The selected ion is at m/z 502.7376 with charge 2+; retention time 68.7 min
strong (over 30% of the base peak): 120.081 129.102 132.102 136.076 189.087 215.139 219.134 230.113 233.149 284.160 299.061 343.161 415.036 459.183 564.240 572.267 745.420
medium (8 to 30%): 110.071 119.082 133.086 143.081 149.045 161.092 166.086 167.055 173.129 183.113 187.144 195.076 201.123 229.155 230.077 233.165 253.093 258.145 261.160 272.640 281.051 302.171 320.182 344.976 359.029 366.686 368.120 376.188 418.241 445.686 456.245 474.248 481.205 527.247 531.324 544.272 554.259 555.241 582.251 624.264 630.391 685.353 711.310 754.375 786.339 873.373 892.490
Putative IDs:
1) DHDLTFGSL: confident, 99%
Modified residues: none | Elemental formula: C44H65N11O16 | Monoisotopic mass: 1003.4611 Da | Precursor error: -0.4 ppm | Matched intensity: 26% | Cleavages seen: 6 of 8 | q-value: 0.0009 | Protein match: Origin recognition complex subunit 3 (ORC3, Q9UBD5) | Protein positions: 113-121 | Protein's organism: Homo sapiens | Observed mass: 1003.461 Da
Fragment matches: 132.102 y1; 219.134 y2; 253.093 b2; 368.120 b3; 481.205 b4; 582.251 b5; 786.339 b7; 873.373 b8; 201.123 y2-H2O; 258.145 y3-H2O; 564.240 b5-H2O; 711.310 b6-H2O; 554.259 a5; 110.071 Imm-H; 120.081 Imm-F

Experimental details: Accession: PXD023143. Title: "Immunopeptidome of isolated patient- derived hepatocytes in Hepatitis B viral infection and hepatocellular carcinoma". Sample: Homo sapiens. Recorded for this sample: extract: HLA-I bound peptides (immunoprecipitation). No protease step here; the peptides were measured undigested. The fragmentation method was HCD, and the measurements were made on Orbitrap Fusion Lumos.